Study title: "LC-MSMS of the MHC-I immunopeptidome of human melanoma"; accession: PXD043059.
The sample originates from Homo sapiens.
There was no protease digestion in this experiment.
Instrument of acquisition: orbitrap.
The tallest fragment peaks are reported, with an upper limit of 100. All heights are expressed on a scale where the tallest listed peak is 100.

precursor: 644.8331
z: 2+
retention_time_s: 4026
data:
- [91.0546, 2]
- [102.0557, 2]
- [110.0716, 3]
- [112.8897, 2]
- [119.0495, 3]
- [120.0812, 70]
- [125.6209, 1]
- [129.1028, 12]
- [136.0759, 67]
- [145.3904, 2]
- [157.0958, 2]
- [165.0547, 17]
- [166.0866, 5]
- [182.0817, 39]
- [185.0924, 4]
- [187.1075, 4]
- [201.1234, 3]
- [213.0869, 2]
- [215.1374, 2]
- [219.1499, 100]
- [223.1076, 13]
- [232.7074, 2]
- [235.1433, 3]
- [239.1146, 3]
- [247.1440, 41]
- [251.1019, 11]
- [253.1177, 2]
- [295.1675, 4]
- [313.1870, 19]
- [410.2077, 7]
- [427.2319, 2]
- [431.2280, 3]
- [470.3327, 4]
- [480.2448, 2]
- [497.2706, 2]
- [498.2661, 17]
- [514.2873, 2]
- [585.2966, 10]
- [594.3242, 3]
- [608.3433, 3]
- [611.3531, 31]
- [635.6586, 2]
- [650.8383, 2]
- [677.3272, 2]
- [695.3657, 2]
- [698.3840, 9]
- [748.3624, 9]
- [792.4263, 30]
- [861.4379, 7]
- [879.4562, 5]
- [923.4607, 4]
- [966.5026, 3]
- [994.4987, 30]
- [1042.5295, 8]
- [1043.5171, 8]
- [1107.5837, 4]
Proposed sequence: FVYSPSKNALY (very strong, 99%)
Modified residues: none
Formula: C62H89N13O17
Calculated monoisotopic mass: 1287.6499 Da
Mass error: +1.3 ppm
Cleavages seen: 9 of 10
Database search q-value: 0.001
From protein: Transmembrane protein 181 (TMEM181, Q9P2C4)
Position in protein: 417-427
Species: Homo sapiens
Observed mass: 1287.652 Da
Residues whose order the peaks leave open: F1-V2
Peaks accounted for: 182.0817 (y1); 295.1675 (y2); 480.2448 (y4); 608.3433 (y5); 695.3657 (y6); 792.4263 (y7); 879.4562 (y8); 1042.5295 (y9); 247.1440 (b2); 410.2077 (b3); 923.4607 (b8); 994.4987 (b9); 1107.5837 (b10); 431.2280 (y8-H2O++); 219.1499 (a2); 966.5026 (a9); 157.0958 (int(SP-CO)); 185.0924 (int(SP)); 223.1076 (int(YS-CO)); 251.1019 (int(YS)); 313.1870 (int(PSK)); 427.2319 (int(PSKN)); 498.2661 (int(PSKNA)); 611.3531 (int(PSKNAL)); 120.0812 (imm F); 136.0759 (imm Y)